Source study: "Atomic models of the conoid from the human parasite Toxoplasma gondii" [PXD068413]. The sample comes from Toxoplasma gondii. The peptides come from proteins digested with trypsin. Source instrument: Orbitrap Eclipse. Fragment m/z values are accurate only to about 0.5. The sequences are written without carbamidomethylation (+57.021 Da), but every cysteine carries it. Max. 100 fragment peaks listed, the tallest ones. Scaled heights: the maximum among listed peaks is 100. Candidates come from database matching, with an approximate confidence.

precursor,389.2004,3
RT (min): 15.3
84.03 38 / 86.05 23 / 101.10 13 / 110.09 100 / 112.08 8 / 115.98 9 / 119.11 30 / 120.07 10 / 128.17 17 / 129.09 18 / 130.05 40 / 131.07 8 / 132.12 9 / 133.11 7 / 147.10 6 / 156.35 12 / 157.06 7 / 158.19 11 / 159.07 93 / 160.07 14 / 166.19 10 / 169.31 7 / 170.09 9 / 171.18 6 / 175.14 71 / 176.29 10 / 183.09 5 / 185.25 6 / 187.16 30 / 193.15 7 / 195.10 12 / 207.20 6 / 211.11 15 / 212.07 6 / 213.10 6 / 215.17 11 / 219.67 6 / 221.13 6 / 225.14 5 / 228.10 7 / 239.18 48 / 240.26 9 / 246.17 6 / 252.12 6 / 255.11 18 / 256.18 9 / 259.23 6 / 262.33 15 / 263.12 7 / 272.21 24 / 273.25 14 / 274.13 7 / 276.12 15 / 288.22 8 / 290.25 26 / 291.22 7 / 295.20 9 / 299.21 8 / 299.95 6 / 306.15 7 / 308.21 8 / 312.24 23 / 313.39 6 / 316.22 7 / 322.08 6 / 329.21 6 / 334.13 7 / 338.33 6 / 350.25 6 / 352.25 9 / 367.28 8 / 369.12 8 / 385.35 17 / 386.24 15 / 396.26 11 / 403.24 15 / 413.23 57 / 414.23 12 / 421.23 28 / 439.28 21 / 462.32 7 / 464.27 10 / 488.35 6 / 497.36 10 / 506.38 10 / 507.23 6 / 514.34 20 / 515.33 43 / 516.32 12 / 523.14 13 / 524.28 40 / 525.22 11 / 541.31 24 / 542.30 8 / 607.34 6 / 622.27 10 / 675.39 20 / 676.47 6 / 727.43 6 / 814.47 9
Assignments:
86.05,imm. L/I
110.09,imm. H
159.07,imm. W
175.14,y1
207.20,y3^2+
211.11,a2 or b4-18^2+
221.13,b2-18
239.18,b2
295.20,y2-17
312.24,y2
352.25,b3
396.26,y3-17
413.23,y3
414.23,y3 iso1
421.23,b4-18
439.28,b4
464.27,y7^2+
541.31,y4
542.30,y4 iso1
607.34,b5-18
727.43,y5
814.47,y6
Best match: HTLSWQTHR [0.99]
PTMs: none
Elemental formula: C51H76N18O14
Calculated monoisotopic mass: 1164.5788 Da
Error: +0.5 ppm
Explained intensity: 39%
Backbone bonds with an ion: 7 of 8
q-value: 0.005
Protein: Succinate dehydrogenase [ubiquinone] flavoprotein subunit, mitochondrial (TGME49_215590, A0A125YI83)
Order not fixed by the main ion series: H1-T2